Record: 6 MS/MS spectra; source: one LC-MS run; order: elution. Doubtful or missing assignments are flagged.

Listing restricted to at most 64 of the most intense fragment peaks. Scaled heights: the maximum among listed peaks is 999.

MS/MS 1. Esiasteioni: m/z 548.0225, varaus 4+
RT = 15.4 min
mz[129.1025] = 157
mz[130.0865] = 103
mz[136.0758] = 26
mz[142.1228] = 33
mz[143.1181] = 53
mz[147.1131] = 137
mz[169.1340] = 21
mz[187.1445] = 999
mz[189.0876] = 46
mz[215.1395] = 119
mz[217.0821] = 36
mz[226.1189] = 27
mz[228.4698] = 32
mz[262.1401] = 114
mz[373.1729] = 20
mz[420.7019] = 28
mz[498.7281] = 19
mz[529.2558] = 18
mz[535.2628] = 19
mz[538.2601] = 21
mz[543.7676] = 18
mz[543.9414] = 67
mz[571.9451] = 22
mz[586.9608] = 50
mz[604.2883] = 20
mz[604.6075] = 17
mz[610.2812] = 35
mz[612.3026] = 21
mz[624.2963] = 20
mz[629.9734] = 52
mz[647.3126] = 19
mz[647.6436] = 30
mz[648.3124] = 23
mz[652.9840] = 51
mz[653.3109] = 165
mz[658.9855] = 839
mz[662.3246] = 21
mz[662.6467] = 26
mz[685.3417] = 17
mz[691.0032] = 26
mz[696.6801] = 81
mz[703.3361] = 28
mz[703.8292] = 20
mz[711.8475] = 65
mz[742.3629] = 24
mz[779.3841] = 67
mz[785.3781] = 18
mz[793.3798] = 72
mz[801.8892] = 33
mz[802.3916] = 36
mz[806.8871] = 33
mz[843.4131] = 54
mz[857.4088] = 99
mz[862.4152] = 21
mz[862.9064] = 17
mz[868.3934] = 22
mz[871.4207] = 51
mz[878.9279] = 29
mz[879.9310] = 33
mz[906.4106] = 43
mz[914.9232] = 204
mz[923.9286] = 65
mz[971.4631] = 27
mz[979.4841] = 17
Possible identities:
  TLSEETRQHQARAQYQDK, probability 90%
Mods: none; Bond coverage: 7 of 17; Neutral mass: 2188.061 Da
Peaks accounted for:
mz[129.1025] = 157 y1-H2O
mz[130.0865] = 103 y1-NH3
mz[136.0758] = 26 immonium Y
mz[142.1228] = 33 unassigned
mz[143.1181] = 53 unassigned
mz[147.1131] = 137 y1
mz[169.1340] = 21 unassigned
mz[187.1445] = 999 a2
mz[189.0876] = 46 internal SE-CO
mz[215.1395] = 119 b2
mz[217.0821] = 36 internal SE
mz[226.1189] = 27 unassigned
mz[228.4698] = 32 unassigned
mz[262.1401] = 114 y2
mz[373.1729] = 20 y3-NH3
mz[420.7019] = 28 unassigned
mz[498.7281] = 19 unassigned
mz[529.2558] = 18 unassigned
mz[535.2628] = 19 unassigned
mz[538.2601] = 21 unassigned
mz[543.7676] = 18 precursor-NH3^4
mz[543.9414] = 67 y13^3
mz[571.9451] = 22 unassigned
mz[586.9608] = 50 y14^3
mz[604.2883] = 20 unassigned
mz[604.6075] = 17 unassigned
mz[610.2812] = 35 unassigned
mz[612.3026] = 21 unassigned
mz[624.2963] = 20 unassigned
mz[629.9734] = 52 y15^3
mz[647.3126] = 19 unassigned
mz[647.6436] = 30 unassigned
mz[648.3124] = 23 unassigned
mz[652.9840] = 51 unassigned
mz[653.3109] = 165 unassigned
mz[658.9855] = 839 y16^3
mz[662.3246] = 21 unassigned
mz[662.6467] = 26 unassigned
mz[685.3417] = 17 unassigned
mz[691.0032] = 26 unassigned
mz[696.6801] = 81 y17^3
mz[703.3361] = 28 unassigned
mz[703.8292] = 20 unassigned
mz[711.8475] = 65 unassigned
mz[742.3629] = 24 unassigned
mz[779.3841] = 67 unassigned
mz[785.3781] = 18 unassigned
mz[793.3798] = 72 unassigned
mz[801.8892] = 33 unassigned
mz[802.3916] = 36 unassigned
mz[806.8871] = 33 unassigned
mz[843.4131] = 54 unassigned
mz[857.4088] = 99 unassigned
mz[862.4152] = 21 unassigned
mz[862.9064] = 17 unassigned
mz[868.3934] = 22 unassigned
mz[871.4207] = 51 y14-NH3^2
mz[878.9279] = 29 unassigned
mz[879.9310] = 33 y14^2
mz[906.4106] = 43 unassigned
mz[914.9232] = 204 unassigned
mz[923.9286] = 65 unassigned
mz[971.4631] = 27 unassigned
mz[979.4841] = 17 unassigned

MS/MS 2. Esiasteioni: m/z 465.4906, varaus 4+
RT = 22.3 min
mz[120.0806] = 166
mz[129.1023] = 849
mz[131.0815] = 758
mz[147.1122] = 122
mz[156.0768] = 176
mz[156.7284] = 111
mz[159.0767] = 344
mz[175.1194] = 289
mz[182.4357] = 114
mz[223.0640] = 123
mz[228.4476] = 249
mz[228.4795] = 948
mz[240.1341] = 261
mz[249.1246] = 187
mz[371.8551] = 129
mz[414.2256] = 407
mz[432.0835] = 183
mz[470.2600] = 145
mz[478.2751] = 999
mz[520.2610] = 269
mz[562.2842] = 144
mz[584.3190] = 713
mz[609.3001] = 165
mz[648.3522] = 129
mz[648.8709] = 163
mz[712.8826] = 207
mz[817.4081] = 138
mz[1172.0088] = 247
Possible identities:
  SAEFEKPDPTRNPSRK, probability 90%
Mods: none; Bond coverage: 6 of 15; Protein match: Zinc finger CCHC domain-containing protein 17 (ZCCHC17, Q9NP64); Neutral mass: 1857.933 Da
Peaks accounted for:
mz[120.0806] = 166 immonium F
mz[129.1023] = 849 y1-H2O
mz[131.0815] = 758 a2
mz[147.1122] = 122 y1
mz[156.0768] = 176 unassigned
mz[156.7284] = 111 unassigned
mz[159.0767] = 344 b2
mz[175.1194] = 289 unassigned
mz[182.4357] = 114 unassigned
mz[223.0640] = 123 unassigned
mz[228.4476] = 249 unassigned
mz[228.4795] = 948 unassigned
mz[240.1341] = 261 unassigned
mz[249.1246] = 187 unassigned
mz[371.8551] = 129 unassigned
mz[414.2256] = 407 unassigned
mz[432.0835] = 183 unassigned
mz[470.2600] = 145 unassigned
mz[478.2751] = 999 y8^2
mz[520.2610] = 269 unassigned
mz[562.2842] = 144 unassigned
mz[584.3190] = 713 y10^2
mz[609.3001] = 165 unassigned
mz[648.3522] = 129 y11^2
mz[648.8709] = 163 unassigned
mz[712.8826] = 207 y12^2
mz[817.4081] = 138 unassigned
mz[1172.0088] = 247 unassigned

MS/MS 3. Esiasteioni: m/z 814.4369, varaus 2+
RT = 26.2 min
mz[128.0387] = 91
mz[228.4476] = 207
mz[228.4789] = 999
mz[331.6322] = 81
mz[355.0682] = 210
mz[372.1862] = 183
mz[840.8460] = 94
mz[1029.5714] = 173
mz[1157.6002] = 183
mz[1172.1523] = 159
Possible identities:
  VSGQVQALQNHYRK, probability 60%
Neutral mass: 1626.859 Da
Peaks accounted for:
mz[128.0387] = 91 unassigned
mz[228.4476] = 207 unassigned
mz[228.4789] = 999 unassigned
mz[331.6322] = 81 unassigned
mz[355.0682] = 210 unassigned
mz[372.1862] = 183 b4
mz[840.8460] = 94 unassigned
mz[1029.5714] = 173 y8
mz[1157.6002] = 183 y9
mz[1172.1523] = 159 unassigned

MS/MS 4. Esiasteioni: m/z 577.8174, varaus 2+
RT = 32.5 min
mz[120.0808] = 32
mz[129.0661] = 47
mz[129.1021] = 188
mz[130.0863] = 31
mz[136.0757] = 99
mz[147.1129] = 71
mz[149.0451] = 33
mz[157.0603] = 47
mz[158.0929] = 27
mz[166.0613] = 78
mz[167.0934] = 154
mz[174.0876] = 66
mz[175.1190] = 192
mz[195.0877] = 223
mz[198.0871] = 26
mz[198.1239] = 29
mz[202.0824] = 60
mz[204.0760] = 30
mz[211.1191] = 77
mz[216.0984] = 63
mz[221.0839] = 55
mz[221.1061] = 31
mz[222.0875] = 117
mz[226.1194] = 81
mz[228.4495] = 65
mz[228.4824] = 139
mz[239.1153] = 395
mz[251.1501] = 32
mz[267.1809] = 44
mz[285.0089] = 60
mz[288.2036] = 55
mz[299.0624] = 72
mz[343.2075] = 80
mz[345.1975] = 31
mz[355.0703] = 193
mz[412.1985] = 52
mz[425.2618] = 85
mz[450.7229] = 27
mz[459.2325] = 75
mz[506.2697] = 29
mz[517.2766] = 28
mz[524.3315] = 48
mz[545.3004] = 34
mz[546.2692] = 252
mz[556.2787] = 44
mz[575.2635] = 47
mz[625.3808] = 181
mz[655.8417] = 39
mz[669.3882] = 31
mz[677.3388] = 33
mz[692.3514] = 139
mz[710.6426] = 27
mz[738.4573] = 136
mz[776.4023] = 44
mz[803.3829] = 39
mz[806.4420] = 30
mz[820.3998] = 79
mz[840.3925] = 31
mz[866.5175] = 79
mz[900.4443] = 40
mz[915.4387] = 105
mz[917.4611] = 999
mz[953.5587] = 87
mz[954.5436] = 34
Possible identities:
  NSSQLTVHLR, probability 99%
Mods: none; Bond coverage: 8 of 9; Protein match: Zinc finger protein 64 (ZFP64, Q9NTW7); Neutral mass: 1153.620 Da
Peaks accounted for:
mz[120.0808] = 32 unassigned
mz[129.0661] = 47 unassigned
mz[129.1021] = 188 unassigned
mz[130.0863] = 31 unassigned
mz[136.0757] = 99 unassigned
mz[147.1129] = 71 unassigned
mz[149.0451] = 33 unassigned
mz[157.0603] = 47 unassigned
mz[158.0929] = 27 y1-NH3
mz[166.0613] = 78 unassigned
mz[167.0934] = 154 unassigned
mz[174.0876] = 66 a2
mz[175.1190] = 192 y1
mz[195.0877] = 223 unassigned
mz[198.0871] = 26 unassigned
mz[198.1239] = 29 unassigned
mz[202.0824] = 60 b2
mz[204.0760] = 30 unassigned
mz[211.1191] = 77 unassigned
mz[216.0984] = 63 unassigned
mz[221.0839] = 55 unassigned
mz[221.1061] = 31 unassigned
mz[222.0875] = 117 unassigned
mz[226.1194] = 81 unassigned
mz[228.4495] = 65 unassigned
mz[228.4824] = 139 unassigned
mz[239.1153] = 395 unassigned
mz[251.1501] = 32 unassigned
mz[267.1809] = 44 unassigned
mz[285.0089] = 60 unassigned
mz[288.2036] = 55 y2
mz[299.0624] = 72 unassigned
mz[343.2075] = 80 unassigned
mz[345.1975] = 31 unassigned
mz[355.0703] = 193 unassigned
mz[412.1985] = 52 unassigned
mz[425.2618] = 85 y3
mz[450.7229] = 27 unassigned
mz[459.2325] = 75 unassigned
mz[506.2697] = 29 unassigned
mz[517.2766] = 28 unassigned
mz[524.3315] = 48 y4
mz[545.3004] = 34 unassigned
mz[546.2692] = 252 unassigned
mz[556.2787] = 44 unassigned
mz[575.2635] = 47 unassigned
mz[625.3808] = 181 y5
mz[655.8417] = 39 unassigned
mz[669.3882] = 31 unassigned
mz[677.3388] = 33 unassigned
mz[692.3514] = 139 unassigned
mz[710.6426] = 27 unassigned
mz[738.4573] = 136 y6
mz[776.4023] = 44 unassigned
mz[803.3829] = 39 unassigned
mz[806.4420] = 30 unassigned
mz[820.3998] = 79 unassigned
mz[840.3925] = 31 unassigned
mz[866.5175] = 79 y7
mz[900.4443] = 40 unassigned
mz[915.4387] = 105 unassigned
mz[917.4611] = 999 unassigned
mz[953.5587] = 87 y8
mz[954.5436] = 34 unassigned

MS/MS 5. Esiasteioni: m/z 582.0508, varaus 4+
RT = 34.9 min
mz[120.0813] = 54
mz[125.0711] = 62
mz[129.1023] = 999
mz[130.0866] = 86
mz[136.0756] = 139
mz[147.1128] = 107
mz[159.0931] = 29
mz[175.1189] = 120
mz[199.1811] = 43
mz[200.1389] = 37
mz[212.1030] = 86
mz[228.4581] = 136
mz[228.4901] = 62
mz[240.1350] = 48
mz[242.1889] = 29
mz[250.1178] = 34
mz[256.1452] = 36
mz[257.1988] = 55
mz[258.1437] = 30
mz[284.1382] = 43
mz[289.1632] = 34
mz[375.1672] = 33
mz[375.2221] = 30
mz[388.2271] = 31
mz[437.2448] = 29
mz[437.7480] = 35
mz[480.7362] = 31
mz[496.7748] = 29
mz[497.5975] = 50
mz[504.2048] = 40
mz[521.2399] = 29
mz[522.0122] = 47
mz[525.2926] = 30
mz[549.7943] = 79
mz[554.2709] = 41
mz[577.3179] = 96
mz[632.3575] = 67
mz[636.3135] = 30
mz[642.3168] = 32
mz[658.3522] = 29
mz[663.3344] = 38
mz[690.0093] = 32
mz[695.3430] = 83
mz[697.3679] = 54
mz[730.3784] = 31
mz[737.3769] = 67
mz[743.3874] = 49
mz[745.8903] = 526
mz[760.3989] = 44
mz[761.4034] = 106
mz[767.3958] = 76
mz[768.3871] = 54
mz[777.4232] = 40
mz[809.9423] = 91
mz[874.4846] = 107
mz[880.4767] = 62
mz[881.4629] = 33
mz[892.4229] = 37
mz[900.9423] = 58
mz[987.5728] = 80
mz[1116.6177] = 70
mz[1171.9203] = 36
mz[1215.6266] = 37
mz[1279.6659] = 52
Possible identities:
  LKPWGQSKENNYLNQHVNR, probability 90%
Mods: none; Bond coverage: 8 of 18; Protein match: Nucleolar and spindle-associated protein 1 (NUSAP1, Q9BXS6); Neutral mass: 2324.174 Da
Peaks accounted for:
mz[120.0813] = 54 unassigned
mz[125.0711] = 62 unassigned
mz[129.1023] = 999 unassigned
mz[130.0866] = 86 unassigned
mz[136.0756] = 139 immonium Y
mz[147.1128] = 107 unassigned
mz[159.0931] = 29 immonium W
mz[175.1189] = 120 y1
mz[199.1811] = 43 unassigned
mz[200.1389] = 37 unassigned
mz[212.1030] = 86 unassigned
mz[228.4581] = 136 unassigned
mz[228.4901] = 62 unassigned
mz[240.1350] = 48 unassigned
mz[242.1889] = 29 b2
mz[250.1178] = 34 unassigned
mz[256.1452] = 36 unassigned
mz[257.1988] = 55 unassigned
mz[258.1437] = 30 unassigned
mz[284.1382] = 43 unassigned
mz[289.1632] = 34 y2
mz[375.1672] = 33 unassigned
mz[375.2221] = 30 unassigned
mz[388.2271] = 31 y3
mz[437.2448] = 29 unassigned
mz[437.7480] = 35 unassigned
mz[480.7362] = 31 unassigned
mz[496.7748] = 29 unassigned
mz[497.5975] = 50 unassigned
mz[504.2048] = 40 unassigned
mz[521.2399] = 29 unassigned
mz[522.0122] = 47 unassigned
mz[525.2926] = 30 y4
mz[549.7943] = 79 unassigned
mz[554.2709] = 41 unassigned
mz[577.3179] = 96 unassigned
mz[632.3575] = 67 unassigned
mz[636.3135] = 30 y10^2
mz[642.3168] = 32 unassigned
mz[658.3522] = 29 unassigned
mz[663.3344] = 38 unassigned
mz[690.0093] = 32 unassigned
mz[695.3430] = 83 y17^3
mz[697.3679] = 54 unassigned
mz[730.3784] = 31 unassigned
mz[737.3769] = 67 unassigned
mz[743.3874] = 49 unassigned
mz[745.8903] = 526 unassigned
mz[760.3989] = 44 unassigned
mz[761.4034] = 106 unassigned
mz[767.3958] = 76 y6
mz[768.3871] = 54 unassigned
mz[777.4232] = 40 unassigned
mz[809.9423] = 91 unassigned
mz[874.4846] = 107 unassigned
mz[880.4767] = 62 y7
mz[881.4629] = 33 unassigned
mz[892.4229] = 37 y15-NH3^2
mz[900.9423] = 58 b15^2
mz[987.5728] = 80 unassigned
mz[1116.6177] = 70 unassigned
mz[1171.9203] = 36 unassigned
mz[1215.6266] = 37 unassigned
mz[1279.6659] = 52 unassigned
Likely also present: KKPNYELLEKEVEK, 3+, precursor 582.99. Ions: y1 at 147.1128, b2 at 257.1988, y3 at 375.2221, b6 at 760.3989, y6 at 761.4034, y8 at 987.5728, y9 at 1116.6177

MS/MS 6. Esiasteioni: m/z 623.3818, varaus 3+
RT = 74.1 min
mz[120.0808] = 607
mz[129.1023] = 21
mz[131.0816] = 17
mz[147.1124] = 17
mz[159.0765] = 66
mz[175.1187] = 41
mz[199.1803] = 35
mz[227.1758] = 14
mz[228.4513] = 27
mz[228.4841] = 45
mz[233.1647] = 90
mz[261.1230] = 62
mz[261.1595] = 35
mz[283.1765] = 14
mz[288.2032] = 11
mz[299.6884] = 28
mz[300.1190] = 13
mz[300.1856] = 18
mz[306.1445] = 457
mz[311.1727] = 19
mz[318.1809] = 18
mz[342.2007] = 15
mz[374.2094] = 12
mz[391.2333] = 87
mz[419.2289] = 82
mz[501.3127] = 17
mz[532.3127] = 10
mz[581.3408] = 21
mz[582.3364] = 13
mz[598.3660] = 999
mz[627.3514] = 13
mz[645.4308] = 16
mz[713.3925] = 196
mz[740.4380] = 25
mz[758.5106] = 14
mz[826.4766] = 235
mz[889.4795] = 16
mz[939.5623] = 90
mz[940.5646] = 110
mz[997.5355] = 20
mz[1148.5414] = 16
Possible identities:
  GSLARAALQELLSKGLIK, probability 90%
Mods: none; Bond coverage: 6 of 17; Protein match: Small ribosomal subunit protein eS25 (RPS25, P62851); Neutral mass: 1867.124 Da
Peaks accounted for:
mz[120.0808] = 607 unassigned
mz[129.1023] = 21 y1-H2O
mz[131.0816] = 17 unassigned
mz[147.1124] = 17 y1
mz[159.0765] = 66 unassigned
mz[175.1187] = 41 unassigned
mz[199.1803] = 35 unassigned
mz[227.1758] = 14 unassigned
mz[228.4513] = 27 unassigned
mz[228.4841] = 45 unassigned
mz[233.1647] = 90 unassigned
mz[261.1230] = 62 unassigned
mz[261.1595] = 35 unassigned
mz[283.1765] = 14 unassigned
mz[288.2032] = 11 unassigned
mz[299.6884] = 28 unassigned
mz[300.1190] = 13 unassigned
mz[300.1856] = 18 unassigned
mz[306.1445] = 457 unassigned
mz[311.1727] = 19 b4-H2O
mz[318.1809] = 18 unassigned
mz[342.2007] = 15 unassigned
mz[374.2094] = 12 unassigned
mz[391.2333] = 87 unassigned
mz[419.2289] = 82 unassigned
mz[501.3127] = 17 unassigned
mz[532.3127] = 10 unassigned
mz[581.3408] = 21 unassigned
mz[582.3364] = 13 unassigned
mz[598.3660] = 999 unassigned
mz[627.3514] = 13 b7
mz[645.4308] = 16 y6
mz[713.3925] = 196 unassigned
mz[740.4380] = 25 b8
mz[758.5106] = 14 y7
mz[826.4766] = 235 unassigned
mz[889.4795] = 16 unassigned
mz[939.5623] = 90 unassigned
mz[940.5646] = 110 unassigned
mz[997.5355] = 20 b10
mz[1148.5414] = 16 unassigned

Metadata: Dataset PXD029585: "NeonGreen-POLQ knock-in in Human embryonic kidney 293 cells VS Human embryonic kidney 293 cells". Sample: Homo sapiens. The sample: strain: HEK-293T; material: nuclear extract; extract: mNeonGreen-Trap immunoprecipitation. The proteins had been digested by trypsin. Setup: Orbitrap Exploris 480, HCD.